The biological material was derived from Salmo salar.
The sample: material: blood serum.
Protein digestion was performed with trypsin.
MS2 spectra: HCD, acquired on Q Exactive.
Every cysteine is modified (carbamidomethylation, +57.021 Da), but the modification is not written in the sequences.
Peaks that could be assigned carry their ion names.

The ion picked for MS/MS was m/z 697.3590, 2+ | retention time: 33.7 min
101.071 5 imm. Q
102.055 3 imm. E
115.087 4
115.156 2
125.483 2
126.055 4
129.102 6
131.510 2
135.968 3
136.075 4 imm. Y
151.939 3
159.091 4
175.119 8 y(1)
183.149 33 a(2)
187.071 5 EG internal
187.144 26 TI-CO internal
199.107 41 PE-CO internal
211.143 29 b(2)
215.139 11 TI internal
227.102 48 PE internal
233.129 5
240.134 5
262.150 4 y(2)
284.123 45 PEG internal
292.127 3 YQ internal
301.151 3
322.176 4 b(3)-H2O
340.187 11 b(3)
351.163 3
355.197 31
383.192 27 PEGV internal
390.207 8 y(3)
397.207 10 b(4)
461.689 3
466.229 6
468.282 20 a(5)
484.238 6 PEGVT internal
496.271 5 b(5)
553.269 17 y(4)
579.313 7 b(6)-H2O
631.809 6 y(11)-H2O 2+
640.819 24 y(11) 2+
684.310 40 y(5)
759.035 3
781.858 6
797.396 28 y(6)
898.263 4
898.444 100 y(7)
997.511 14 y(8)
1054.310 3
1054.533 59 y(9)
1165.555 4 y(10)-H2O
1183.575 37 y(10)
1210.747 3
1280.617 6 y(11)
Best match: LPEGVTIMYQSR
How sure: confident
Runners-up: none in contention
Mods: none
Theoretical neutral mass: 1392.7071 Da
Precursor mass error: -2.6 ppm
Bonds covered: 11 of 11
Neutral mass: 1392.703 Da
Order not shown by the fragments: none